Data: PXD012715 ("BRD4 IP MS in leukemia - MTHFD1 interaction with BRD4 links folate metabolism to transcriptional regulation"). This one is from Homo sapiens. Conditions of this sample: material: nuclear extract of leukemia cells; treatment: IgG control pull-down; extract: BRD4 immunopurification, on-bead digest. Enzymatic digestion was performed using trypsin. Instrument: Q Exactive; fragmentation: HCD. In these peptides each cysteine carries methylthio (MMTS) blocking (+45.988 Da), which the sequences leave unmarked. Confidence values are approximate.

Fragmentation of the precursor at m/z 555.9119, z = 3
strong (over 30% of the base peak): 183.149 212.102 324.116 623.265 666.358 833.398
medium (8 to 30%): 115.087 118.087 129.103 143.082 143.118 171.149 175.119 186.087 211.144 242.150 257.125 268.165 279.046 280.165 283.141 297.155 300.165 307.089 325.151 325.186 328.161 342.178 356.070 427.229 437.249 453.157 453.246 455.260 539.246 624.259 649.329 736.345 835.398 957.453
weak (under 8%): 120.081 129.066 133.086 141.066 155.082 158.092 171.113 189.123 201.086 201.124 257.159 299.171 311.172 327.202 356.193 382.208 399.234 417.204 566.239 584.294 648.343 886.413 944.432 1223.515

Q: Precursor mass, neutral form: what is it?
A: Result 1664.714 Da; calc: (m/z − 1.00728) × 3.

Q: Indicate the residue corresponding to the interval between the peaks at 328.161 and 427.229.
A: The peaks are 99.068 apart, matching valine (V) with residue mass 99.068.

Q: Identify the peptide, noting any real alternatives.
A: AAGGAVCEQPLGLECR (prob. 99%)

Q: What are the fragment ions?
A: 115.087 a2, 129.066 int. AG, 143.082 b2, 143.118 int. AV-28, 158.092 y1-17, 171.113 int. AV, 175.119 y1, 183.149 int. PL-28, 186.087 int. AGG, 211.144 int. PL, 257.125 b4, 268.165 int. PLG, 279.046 int. CE, 300.165 a5, 307.089 y2-17, 324.116 y2, 328.161 b5, 399.234 a6, 417.204 y7^2+, 427.229 b6, 453.157 y3, 566.239 y4, 623.265 y5, 736.345 y6, 833.398 y7, 944.432 y8-17

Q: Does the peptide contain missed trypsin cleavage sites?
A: No missed sites.